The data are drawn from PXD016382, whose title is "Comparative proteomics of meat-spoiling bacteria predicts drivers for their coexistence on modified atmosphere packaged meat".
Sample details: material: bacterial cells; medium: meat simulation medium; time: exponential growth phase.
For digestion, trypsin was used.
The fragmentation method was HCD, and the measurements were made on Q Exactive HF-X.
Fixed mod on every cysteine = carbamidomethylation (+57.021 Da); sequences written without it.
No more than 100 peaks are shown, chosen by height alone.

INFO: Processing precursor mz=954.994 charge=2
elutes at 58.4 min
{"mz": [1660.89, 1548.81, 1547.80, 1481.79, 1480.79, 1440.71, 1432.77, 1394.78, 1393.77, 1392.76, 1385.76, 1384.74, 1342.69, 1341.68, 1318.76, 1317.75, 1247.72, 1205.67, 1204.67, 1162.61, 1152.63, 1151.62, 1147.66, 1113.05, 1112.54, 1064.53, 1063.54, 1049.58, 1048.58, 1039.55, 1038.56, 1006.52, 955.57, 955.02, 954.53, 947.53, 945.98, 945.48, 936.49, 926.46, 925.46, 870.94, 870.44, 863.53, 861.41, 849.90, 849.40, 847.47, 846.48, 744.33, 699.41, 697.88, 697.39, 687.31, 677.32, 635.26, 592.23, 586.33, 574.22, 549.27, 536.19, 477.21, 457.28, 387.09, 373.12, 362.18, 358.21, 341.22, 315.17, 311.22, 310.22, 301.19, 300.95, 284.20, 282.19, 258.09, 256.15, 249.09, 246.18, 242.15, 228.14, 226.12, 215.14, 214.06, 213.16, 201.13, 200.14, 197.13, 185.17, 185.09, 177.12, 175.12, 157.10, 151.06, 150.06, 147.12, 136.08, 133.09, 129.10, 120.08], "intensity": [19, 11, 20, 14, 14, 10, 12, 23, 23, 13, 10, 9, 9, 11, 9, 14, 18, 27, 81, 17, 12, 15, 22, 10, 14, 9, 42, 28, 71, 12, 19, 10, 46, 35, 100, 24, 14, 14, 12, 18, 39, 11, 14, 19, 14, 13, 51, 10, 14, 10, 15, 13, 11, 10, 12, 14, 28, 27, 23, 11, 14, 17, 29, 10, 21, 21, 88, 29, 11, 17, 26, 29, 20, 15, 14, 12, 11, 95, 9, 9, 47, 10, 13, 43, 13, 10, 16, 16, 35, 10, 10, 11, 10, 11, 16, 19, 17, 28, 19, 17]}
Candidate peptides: {"TM[Oxidation]IDDLGVTTFIEVGPGK": "99%"}
Mods: oxidation on M2 | Explained intensity: 39% | Bond coverage: 15 of 17 | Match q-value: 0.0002 | Protein match: Malonyl CoA-acyl carrier protein transacylase (fabD, A0AAW9K019) | Measured neutral mass: 1907.973 Da | Residues the ladder does not order: T1-M2, P16-G17
Fragment assignments:
120.08  Imm-F
129.10  y1-H2O
147.12  y1
185.09  b2-CH4SO
249.09  b2
301.19  y3
358.21  y4
362.18  b3
457.28  y5
477.21  b4
574.22  b5-H2O
586.33  y6
592.23  b5
687.31  b6-H2O
699.41  y7
744.33  b7-H2O
846.48  y8
861.41  b8
947.53  y9
1048.58  y10
1049.58  y10 iso1
1147.66  y11
1204.67  y12
1205.67  y12 iso1
1317.75  y13
1318.76  y13 iso1
1432.77  y14
1547.80  y15
1548.81  y15 iso1
1660.89  y16